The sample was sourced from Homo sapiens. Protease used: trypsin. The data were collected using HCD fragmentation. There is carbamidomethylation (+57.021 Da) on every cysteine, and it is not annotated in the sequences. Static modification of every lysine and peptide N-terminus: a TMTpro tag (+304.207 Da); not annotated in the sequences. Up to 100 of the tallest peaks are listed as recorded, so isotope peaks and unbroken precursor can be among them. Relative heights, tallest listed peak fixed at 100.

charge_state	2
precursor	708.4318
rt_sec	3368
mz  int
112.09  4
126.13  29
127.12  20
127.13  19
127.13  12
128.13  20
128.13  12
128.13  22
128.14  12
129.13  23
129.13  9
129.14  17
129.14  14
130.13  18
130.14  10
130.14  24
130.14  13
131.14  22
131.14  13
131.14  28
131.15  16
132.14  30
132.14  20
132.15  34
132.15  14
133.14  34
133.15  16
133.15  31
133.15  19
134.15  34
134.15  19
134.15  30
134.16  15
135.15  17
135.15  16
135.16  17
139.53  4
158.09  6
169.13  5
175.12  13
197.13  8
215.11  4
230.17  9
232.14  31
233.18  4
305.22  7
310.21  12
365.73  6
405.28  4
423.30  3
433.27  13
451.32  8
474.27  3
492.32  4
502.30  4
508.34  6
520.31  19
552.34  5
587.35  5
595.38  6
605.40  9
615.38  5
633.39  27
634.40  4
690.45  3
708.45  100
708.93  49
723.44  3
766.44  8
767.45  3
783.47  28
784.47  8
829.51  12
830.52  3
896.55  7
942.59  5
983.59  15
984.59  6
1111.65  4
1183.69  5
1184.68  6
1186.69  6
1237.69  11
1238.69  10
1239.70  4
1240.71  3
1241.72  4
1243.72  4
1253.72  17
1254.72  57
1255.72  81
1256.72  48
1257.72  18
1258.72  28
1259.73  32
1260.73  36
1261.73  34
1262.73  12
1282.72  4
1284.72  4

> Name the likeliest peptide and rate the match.
QSIPVLLEGR
Match confidence: confident

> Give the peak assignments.
m/z 112.09: Imm-R-NH3
m/z 126.13: tag reporter
m/z 127.12: tag reporter
m/z 127.13: tag reporter
m/z 127.13: tag reporter
m/z 128.13: tag reporter
m/z 128.13: tag reporter
m/z 128.13: tag reporter
m/z 128.14: tag reporter
m/z 129.13: tag reporter
m/z 129.13: tag reporter
m/z 129.14: tag reporter
m/z 129.14: tag reporter
m/z 130.13: tag reporter
m/z 130.14: tag reporter
m/z 130.14: tag reporter
m/z 130.14: tag reporter
m/z 131.14: tag reporter
m/z 131.14: tag reporter
m/z 131.14: tag reporter
m/z 131.15: tag reporter
m/z 132.14: tag reporter
m/z 132.14: tag reporter
m/z 132.15: tag reporter
m/z 132.15: tag reporter
m/z 133.14: tag reporter
m/z 133.15: tag reporter
m/z 133.15: tag reporter
m/z 133.15: tag reporter
m/z 134.15: tag reporter
m/z 134.15: tag reporter
m/z 134.15: tag reporter
m/z 134.16: tag reporter
m/z 135.15: tag reporter
m/z 135.15: tag reporter
m/z 135.16: tag reporter
m/z 158.09: y1-NH3
m/z 175.12: y1
m/z 215.11: y2-NH3
m/z 232.14: y2
m/z 305.22: cleaved tag
m/z 310.21: int IPV
m/z 405.28: a1
m/z 423.30: int IPVL
m/z 433.27: b1
m/z 474.27: y4
m/z 492.32: a2
m/z 502.30: b2-H2O
m/z 520.31: b2
m/z 552.34: int PVLLE
m/z 587.35: y5
m/z 605.40: a3
m/z 615.38: b3-H2O
m/z 633.39: b3
m/z 634.40: b3 M+1
m/z 766.44: y7-NH3
m/z 767.45: y7-NH3 M+1
m/z 783.47: y7
m/z 784.47: y7 M+1
m/z 829.51: b5
m/z 830.52: b5 M+1
m/z 896.55: y8
m/z 942.59: b6
m/z 983.59: y9
m/z 984.59: y9 M+1

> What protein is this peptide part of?
ATP-dependent DNA helicase DDX31 (DDX31, Q9H8H2), residues 260 to 269.